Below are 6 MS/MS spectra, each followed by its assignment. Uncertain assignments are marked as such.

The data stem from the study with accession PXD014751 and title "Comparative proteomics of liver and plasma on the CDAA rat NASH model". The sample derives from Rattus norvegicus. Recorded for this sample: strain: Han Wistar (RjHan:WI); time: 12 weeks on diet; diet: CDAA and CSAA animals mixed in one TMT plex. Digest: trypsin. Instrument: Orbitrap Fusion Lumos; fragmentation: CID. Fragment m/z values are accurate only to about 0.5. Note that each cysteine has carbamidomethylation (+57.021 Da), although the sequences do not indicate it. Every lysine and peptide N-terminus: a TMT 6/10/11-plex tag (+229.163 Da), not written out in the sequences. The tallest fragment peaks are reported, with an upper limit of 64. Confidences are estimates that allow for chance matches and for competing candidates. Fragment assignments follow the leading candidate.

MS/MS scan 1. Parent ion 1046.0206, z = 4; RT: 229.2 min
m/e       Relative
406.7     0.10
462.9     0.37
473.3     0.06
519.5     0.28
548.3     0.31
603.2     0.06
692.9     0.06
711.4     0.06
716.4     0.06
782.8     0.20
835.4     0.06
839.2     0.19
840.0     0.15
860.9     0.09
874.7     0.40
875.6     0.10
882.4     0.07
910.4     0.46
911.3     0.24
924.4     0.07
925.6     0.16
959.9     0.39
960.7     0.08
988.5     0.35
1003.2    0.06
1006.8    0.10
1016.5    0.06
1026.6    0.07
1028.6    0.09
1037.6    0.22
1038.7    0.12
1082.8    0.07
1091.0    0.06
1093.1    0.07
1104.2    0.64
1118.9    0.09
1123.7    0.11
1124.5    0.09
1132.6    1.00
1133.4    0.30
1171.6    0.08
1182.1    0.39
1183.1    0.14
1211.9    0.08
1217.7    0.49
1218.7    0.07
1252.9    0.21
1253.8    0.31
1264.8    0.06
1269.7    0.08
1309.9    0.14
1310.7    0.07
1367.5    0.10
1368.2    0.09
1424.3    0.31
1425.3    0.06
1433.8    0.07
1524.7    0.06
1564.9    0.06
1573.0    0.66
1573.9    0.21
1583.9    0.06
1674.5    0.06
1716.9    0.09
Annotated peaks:
| m/z | ion |
|---|---|
| 548.3 | y4 |
| 1583.9 | y13 |
| 1104.2 | y18^2 |
| 1132.6 | y19^2 +G |
| 1182.1 | y20^2 +V |
| 1217.7 | y21^2 +A |
| 1252.9 | y22^2 +A |
| 1309.9 | y23^2 +I |
| 1367.5 | y24^2 +D |
| 1424.3 | y25^2 +N |
| 1524.7 | y27^2 +SI |
| 1573.0 | y28^2 +P |
| 924.4 | b6 |
| 462.9 | b6^2 |
| 1037.6 | b7 +L |
| 519.5 | b7^2 |
| 839.2 | b13^2 |
| 874.7 | b14^2 +A |
| 910.4 | b15^2 +A |
| 959.9 | b16^2 +V |
| 988.5 | b17^2 +G |
| 716.4 | y6-H2O |
| 1026.6 | y8-H2O |
| 1123.7 | y19-H2O^2 |
| 1038.7 | b7 isotope |
Likeliest peptide: TITHELLPSINDIAAVGPESFYATN(+0.98)DHYFADPYLR - 75%; or TITHELLPSIN(+0.98)DIAAVGPESFYATNDHYFADPYLR - 10%
Protein: Serum paraoxonase/arylesterase 1 (Pon1, P55159)
Residues: 158-192

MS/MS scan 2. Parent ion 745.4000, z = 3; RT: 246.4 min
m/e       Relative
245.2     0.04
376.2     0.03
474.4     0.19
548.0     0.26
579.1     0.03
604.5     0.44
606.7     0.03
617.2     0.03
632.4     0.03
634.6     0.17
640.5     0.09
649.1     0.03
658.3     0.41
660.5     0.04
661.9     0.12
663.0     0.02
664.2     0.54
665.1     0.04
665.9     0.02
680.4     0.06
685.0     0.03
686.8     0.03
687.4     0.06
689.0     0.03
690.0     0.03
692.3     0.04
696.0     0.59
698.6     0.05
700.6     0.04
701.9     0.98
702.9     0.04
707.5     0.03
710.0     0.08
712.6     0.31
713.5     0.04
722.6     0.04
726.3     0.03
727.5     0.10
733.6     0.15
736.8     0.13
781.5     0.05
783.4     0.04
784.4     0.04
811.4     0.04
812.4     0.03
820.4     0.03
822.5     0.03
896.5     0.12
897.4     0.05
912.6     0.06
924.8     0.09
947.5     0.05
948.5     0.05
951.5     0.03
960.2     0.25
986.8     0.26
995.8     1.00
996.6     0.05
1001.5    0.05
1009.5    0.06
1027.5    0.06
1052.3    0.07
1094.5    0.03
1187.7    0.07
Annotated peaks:
| m/z | ion |
|---|---|
| 245.2 | y2 +IL |
| 811.4 | y8 |
| 912.6 | y9 +T |
| 1027.5 | y10 +D |
| 947.5 | b6 |
| 474.4 | b6^2 |
| 1094.5 | b7 +F |
| 548.0 | b7^2 |
| 604.5 | b8^2 +L |
| 661.9 | b9^2 +D |
| 712.6 | b10^2 +T |
| 924.8 | b14^2 |
| 960.2 | b15^2 +A |
| 995.8 | b16^2 +A |
| 986.8 | b16-H2O^2 |
Likeliest peptide: ITDPQYFLDTPQQAAAIL - 90%
Monoisotopic mass: 2233.1833 Da
Precursor mass error: -2.3 ppm

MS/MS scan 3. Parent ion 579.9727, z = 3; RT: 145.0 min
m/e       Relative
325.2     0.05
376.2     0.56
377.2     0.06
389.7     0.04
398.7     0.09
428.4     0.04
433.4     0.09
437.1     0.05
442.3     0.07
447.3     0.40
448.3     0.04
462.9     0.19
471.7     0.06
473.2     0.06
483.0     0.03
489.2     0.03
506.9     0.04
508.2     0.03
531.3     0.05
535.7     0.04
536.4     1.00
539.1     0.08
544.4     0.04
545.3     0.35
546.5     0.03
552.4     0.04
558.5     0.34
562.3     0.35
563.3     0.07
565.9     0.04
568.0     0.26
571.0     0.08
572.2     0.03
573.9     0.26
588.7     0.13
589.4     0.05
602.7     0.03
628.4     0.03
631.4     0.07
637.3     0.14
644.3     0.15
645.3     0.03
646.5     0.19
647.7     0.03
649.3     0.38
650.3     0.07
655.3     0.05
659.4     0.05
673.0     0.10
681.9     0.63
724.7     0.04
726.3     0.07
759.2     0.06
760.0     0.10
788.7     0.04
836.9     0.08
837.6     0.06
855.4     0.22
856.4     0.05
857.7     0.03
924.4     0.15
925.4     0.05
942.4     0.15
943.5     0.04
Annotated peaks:
| m/z | ion |
|---|---|
| 376.2 | y1 +K |
| 447.3 | y2 +A |
| 562.3 | y3 +D |
| 649.3 | y4 +S |
| 398.7 | y5^2 +F |
| 442.3 | y6^2 +S |
| 506.9 | y7^2 +E |
| 655.3 | b3 +YYV |
| 726.3 | b4 +A |
| 855.4 | b5 +E |
| 942.4 | b6 +S |
| 471.7 | b6^2 |
| 545.3 | b7^2 +F |
| 588.7 | b8^2 +S |
| 646.5 | b9^2 +D |
| 681.9 | b10^2 +A |
| 433.4 | y6-H2O^2 |
| 924.4 | b6-H2O |
| 462.9 | b6-H2O^2 |
| 536.4 | b7-H2O^2 |
| 673.0 | b10-H2O^2 |
| 637.3 | b3-H2O or b9-H2O^2 |
| 573.9 | precursor-H2O^3 |
| 377.2 | y1 isotope |
| 448.3 | y2 isotope |
| 563.3 | y3 isotope |
| 650.3 | y4 isotope |
| 856.4 | b5 isotope |
| 925.4 | b6-H2O isotope |
| 943.5 | b6 isotope |
Likeliest peptide: YYVAESFSDAK - 99%
Monoisotopic mass: 1736.9027 Da
Precursor mass error: -3.7 ppm
Protein: Phenylalanine-4-hydroxylase (Pah, P04176)
Residues: 386-396

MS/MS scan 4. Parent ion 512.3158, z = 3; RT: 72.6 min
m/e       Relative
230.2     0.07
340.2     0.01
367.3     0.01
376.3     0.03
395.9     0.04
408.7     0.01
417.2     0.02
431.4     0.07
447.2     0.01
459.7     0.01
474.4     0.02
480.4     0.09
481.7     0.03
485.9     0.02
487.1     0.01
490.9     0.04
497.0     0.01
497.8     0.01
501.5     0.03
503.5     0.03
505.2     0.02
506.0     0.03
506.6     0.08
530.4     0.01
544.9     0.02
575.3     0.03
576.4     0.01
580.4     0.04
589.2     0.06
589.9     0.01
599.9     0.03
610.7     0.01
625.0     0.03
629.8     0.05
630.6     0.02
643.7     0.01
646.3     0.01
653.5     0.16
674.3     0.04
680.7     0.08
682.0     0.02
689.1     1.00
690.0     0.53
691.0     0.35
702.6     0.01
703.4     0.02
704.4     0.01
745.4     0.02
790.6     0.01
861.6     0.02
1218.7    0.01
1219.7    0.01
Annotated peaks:
| m/z | ion |
|---|---|
| 376.3 | y1 +K |
| 395.9 | y3^2 +GK |
| 431.4 | y4^2 +A |
| 480.4 | y5^2 +V |
| 544.9 | y6^2 +Q |
| 625.0 | y7^2 +C |
| 575.3 | b3 +GCQ |
| 674.3 | b4 +V |
| 580.4 | b7^2 +AGK |
| 506.6 | precursor-H2O^3 |
| 576.4 | b3 isotope |
Likeliest peptide: GCQVAGKK - 90%
Monoisotopic mass: 1533.9270 Da
Precursor mass error: -0.9 ppm

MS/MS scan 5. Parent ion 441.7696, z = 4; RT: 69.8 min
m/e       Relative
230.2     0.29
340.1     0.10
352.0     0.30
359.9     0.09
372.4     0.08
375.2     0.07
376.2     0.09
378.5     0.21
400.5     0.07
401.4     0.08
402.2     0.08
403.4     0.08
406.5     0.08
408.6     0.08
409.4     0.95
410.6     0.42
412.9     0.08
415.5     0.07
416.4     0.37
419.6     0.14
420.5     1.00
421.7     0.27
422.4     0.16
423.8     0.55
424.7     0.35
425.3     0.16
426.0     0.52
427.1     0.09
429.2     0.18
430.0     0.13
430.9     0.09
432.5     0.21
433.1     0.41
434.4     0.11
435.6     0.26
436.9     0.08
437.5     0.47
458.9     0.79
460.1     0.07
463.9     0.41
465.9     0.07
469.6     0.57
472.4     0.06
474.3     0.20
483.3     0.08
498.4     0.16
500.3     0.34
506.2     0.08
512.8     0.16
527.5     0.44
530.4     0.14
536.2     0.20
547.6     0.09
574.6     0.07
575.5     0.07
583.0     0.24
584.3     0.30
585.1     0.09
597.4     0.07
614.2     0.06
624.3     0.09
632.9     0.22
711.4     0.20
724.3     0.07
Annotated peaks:
| m/z | ion |
|---|---|
| 376.2 | y1 +K |
| 359.9 | y4^2 +VSR |
| 409.4 | y5^2 +V |
| 458.9 | y6^2 +V |
| 527.5 | y7^2 +H |
| 352.0 | y7^3 |
| 584.3 | y8^2 +N |
| 632.9 | y9^2 +P |
| 429.2 | b2 +AQ |
| 500.3 | b3 +A |
| 597.4 | b4 +P |
| 711.4 | b5 +N |
| 474.3 | b7^2 +HV |
| 463.9 | b11^3 |
| 483.3 | b3-NH3 |
| 472.4 | a3 |
| 437.5 | precursor-H2O^4 |
Likeliest peptide: AQAPNHVVVSRK - 99%
Monoisotopic mass: 1763.0572 Da
Precursor mass error: -4.5 ppm

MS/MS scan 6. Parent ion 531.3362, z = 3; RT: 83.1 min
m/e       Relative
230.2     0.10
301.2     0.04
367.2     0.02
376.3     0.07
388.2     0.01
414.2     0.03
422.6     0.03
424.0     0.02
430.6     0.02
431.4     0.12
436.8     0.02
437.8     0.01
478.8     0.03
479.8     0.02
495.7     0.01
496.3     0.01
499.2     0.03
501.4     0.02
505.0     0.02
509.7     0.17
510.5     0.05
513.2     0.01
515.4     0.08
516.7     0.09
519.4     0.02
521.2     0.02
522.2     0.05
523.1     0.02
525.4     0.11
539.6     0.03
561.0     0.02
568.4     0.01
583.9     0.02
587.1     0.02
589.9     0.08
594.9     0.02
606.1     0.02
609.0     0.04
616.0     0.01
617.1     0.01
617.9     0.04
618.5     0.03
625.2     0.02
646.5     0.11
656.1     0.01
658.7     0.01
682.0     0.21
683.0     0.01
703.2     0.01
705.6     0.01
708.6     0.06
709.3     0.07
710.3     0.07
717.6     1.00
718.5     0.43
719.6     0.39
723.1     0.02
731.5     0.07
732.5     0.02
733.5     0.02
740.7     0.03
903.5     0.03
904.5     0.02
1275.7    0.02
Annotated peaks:
| m/z | ion |
|---|---|
| 376.3 | y1 +K |
| 367.2 | y2^2 +K |
| 539.6 | y5^2 +SEQ |
| 589.9 | y6^2 +T |
| 646.5 | y7^2 +L |
| 301.2 | b1 +A |
| 414.2 | b2 +L |
| 515.4 | b3 +T |
| 731.5 | b5 +SE |
| 609.0 | b7^2 +QK |
| 431.4 | y3^2 or y7^3 |
| 525.4 | precursor-H2O^3 |
| 732.5 | b5 isotope |
Likeliest peptide: ALTSEQKK - 99%
Monoisotopic mass: 1590.9913 Da
Precursor mass error: -2.9 ppm
Protein: Fructose-bisphosphate aldolase B (Aldob, P00884)
Residues: 7-14